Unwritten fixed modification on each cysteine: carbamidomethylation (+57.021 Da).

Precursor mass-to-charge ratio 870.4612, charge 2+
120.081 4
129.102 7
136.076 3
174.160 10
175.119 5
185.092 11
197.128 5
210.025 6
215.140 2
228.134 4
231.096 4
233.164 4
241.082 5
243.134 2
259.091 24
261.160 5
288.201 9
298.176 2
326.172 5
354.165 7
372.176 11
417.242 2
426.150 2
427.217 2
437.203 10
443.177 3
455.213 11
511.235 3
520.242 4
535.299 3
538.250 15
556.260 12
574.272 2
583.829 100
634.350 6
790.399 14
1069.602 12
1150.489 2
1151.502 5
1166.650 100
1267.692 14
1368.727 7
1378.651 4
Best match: EELTTPPQNSILELR (prob. 0.99)
PTMs: none
Chemical formula: C75H126N20O27
Mass error: -1.3 ppm
Bonds covered: 8 of 14
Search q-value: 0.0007
Source protein: D-3-phosphoglycerate dehydrogenase (BN1205_091750, B9PNE7)
Residues: 419-433
Species: Toxoplasma gondii
Observed mass: 1738.908 Da
Order not fixed by the main ion series: P7-L12
Marked peaks:
| m/z | ion |
|---|---|
| 175.119 | y1+ |
| 197.128 | internal-LT-H2O |
| 215.140 | internal-LT |
| 231.096 | a2+ |
| 241.082 | b2-H2O+ |
| 243.134 | internal-EL |
| 259.091 | b2+ |
| 288.201 | y2+ |
| 354.165 | b3-H2O+ |
| 372.176 | b3+ |
| 417.242 | y3+ |
| 455.213 | b4-H2O+ |
| 535.299 | y9++ |
| 556.260 | b5-H2O+ |
| 574.272 | b5+ |
| 583.829 | y10++ |
| 634.350 | y11++ |
| 1069.602 | y9+ |
| 1166.650 | y10+ |
| 1267.692 | y11+ |
| 1368.727 | y12+ |

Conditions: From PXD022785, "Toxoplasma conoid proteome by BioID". The origin of the sample is Toxoplasma gondii RH. The study sought to identify conoid-associated proteins in Toxoplasma gondii tachyzoites by proximity biotinylation (BioID). Three apical bait proteins (SAS6L, RNG2, MORN3) were fused to the biotin ligase BirA*, and streptavidin-enriched proteins were compared with those from the untagged parental line by label-free spectral counting. Conditions of this sample: strain: RH Δku80 TATi; material: tachyzoites; treatment: biotin; dose: 150 µM; time: 24 h; medium: ED1 medium in human foreskin fibroblasts; extract: streptavidin pulldown. The proteins underwent trypsin digestion. Measured on Q Exactive.